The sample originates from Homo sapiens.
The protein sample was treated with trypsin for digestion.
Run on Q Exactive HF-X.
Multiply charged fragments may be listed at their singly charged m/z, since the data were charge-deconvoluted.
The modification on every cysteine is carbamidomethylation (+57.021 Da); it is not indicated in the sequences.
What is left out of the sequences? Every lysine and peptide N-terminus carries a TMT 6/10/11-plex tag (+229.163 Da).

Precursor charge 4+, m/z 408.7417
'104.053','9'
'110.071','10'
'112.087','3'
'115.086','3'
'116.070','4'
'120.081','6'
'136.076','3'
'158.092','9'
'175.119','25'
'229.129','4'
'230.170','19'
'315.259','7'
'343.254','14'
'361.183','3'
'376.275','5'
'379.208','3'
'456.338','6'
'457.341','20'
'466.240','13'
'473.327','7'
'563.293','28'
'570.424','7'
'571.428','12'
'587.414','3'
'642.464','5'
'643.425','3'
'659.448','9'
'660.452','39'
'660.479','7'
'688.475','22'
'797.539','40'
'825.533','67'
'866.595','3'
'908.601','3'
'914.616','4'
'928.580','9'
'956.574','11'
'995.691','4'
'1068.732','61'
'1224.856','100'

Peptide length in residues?
10 residues.

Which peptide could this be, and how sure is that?
TKHMLPSGFR
Confidence: 0.99

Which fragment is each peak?
104.05  imm M
110.07  imm H
112.09  imm R-NH3
120.08  imm F
158.09  y1-NH3
175.12  y1
230.17  intact tag
379.21  y3
466.24  y4
563.29  y5
660.48  a2
688.48  b2
797.54  a3
825.53  b3
928.58  a4
956.57  b4

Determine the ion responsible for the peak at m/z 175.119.
m/z 175.119 is assigned as y1, that is, the last residue (R), charge 1+.

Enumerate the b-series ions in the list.
b2, b3 and b4.

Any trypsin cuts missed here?
Yes; the enzyme missed 1, after K2.

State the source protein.
Large ribosomal subunit protein eL32 (RPL32, P62910), residues 66 to 75.